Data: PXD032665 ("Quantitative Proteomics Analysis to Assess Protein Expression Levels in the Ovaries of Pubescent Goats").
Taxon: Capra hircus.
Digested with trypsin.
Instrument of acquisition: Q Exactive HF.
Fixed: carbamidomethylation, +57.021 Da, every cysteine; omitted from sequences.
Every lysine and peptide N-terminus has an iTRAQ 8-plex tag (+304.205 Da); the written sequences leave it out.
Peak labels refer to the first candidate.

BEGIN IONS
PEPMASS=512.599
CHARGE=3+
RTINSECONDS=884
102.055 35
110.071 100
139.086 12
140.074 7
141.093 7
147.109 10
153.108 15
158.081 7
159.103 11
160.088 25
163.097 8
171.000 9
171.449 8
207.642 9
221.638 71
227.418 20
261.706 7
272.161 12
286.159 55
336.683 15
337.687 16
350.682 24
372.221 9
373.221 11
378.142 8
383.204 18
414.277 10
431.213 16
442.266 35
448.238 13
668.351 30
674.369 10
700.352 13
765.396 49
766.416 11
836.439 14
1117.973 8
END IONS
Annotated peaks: {"y6": 668.35, "y7": 765.40, "y7^2": 383.20, "y8": 836.44, "b1": 442.27, "b1^2": 221.64, "b2^2": 286.16, "b3": 700.35, "b3^2": 350.68, "y1-H2O": 102.06, "a1": 414.28, "internal-PGHR": 448.24, "immonium H": 110.07}
Putative peptide: HEEAPGHRPTT [confident]
Modifications: only the fixed ones
Chemical formula: C58[13C]7H102N21[15N]O21
Calculated mass: 1534.7795 Da
Source protein: Cysteine and glycine-rich protein 1 (CSRP1, A0A8C2R4C2)
Protein positions: 139-149
Organism: Capra hircus